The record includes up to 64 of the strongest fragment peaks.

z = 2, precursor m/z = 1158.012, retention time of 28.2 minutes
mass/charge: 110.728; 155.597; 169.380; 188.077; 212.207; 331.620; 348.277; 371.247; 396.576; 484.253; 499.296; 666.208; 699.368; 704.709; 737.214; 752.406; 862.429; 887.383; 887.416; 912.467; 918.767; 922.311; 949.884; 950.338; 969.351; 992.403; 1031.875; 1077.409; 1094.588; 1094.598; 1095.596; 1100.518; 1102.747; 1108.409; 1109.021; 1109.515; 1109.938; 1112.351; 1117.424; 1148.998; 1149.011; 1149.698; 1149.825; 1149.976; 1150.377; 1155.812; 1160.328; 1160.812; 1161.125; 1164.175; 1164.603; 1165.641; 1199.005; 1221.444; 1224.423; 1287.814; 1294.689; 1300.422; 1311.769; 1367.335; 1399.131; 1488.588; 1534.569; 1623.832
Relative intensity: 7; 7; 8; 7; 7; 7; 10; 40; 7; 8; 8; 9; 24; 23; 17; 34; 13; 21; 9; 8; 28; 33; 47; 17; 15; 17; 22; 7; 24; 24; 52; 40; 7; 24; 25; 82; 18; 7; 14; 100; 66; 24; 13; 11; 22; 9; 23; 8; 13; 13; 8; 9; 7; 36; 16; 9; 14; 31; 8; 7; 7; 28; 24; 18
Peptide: EMAHGS[+79.9663]QEAEAPGAVAGAAEVPR, 60%
Marked peaks:
- prec-H2O^2, 1148.998
- y3, 371.247
- b11, 1221.444
- y8-H2O, 752.406
- prec-H3PO4^2, 1109.021
- y7, 699.368
- y12, 1094.598
- b10, 1150.377
- y14, 1294.689
- y13, 1165.641

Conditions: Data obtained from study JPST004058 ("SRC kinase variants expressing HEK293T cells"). The biological source of the sample is Homo sapiens. Experimental condition: strain: HEK293T; material: cell lysate; extract: TiO2 phosphopeptide enrichment. Digestion: trypsin.